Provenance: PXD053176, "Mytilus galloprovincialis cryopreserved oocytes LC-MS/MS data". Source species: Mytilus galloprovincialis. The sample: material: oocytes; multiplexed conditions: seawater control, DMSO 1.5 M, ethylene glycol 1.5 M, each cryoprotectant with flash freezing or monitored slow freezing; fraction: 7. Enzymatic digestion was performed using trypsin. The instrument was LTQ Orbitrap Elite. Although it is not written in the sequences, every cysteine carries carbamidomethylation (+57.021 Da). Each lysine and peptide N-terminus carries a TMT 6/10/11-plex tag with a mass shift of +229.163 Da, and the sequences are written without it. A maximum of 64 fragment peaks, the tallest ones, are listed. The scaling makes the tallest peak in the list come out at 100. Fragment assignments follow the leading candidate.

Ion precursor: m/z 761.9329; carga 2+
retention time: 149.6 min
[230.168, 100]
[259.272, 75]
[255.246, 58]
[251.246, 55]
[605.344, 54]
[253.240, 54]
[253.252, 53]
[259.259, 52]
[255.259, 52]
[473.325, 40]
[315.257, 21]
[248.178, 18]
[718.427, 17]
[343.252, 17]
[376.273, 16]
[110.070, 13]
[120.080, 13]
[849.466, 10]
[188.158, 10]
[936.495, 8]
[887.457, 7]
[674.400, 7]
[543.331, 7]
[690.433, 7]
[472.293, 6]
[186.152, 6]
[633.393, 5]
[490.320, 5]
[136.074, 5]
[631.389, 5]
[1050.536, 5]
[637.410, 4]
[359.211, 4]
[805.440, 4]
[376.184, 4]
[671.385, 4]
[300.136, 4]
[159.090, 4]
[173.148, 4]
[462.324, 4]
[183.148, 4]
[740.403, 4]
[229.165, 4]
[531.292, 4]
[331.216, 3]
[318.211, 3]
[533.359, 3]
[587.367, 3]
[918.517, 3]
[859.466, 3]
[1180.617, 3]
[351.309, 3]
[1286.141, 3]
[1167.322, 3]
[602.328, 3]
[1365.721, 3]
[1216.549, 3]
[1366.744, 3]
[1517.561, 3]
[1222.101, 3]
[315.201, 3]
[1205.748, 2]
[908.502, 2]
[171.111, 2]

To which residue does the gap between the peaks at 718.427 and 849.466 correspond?
The separation is 131.039, consistent with methionine (M) at residue mass 131.040.

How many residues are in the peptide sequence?
9 residues in total.

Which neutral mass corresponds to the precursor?
With 1.00728 as the proton mass, (m/z − 1.00728) × 2 = 1521.851 Da.

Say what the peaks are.
imm F = 120.08; whole tag = 230.17; a1 = 315.26; b1 = 343.25; internal FDL = 376.18; y1 = 376.27; a2 = 462.32; y2 = 473.33; b2 = 490.32; y3 = 587.37; b3 = 605.34; y4 = 674.40; a4 = 690.43; b4 = 718.43; y5 = 805.44; b5 = 849.47; a6 = 908.50; y6 = 918.52; b6 = 936.50; b7 = 1050.54; y8 = 1180.62

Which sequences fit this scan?
1. LFDLMSNPK	99%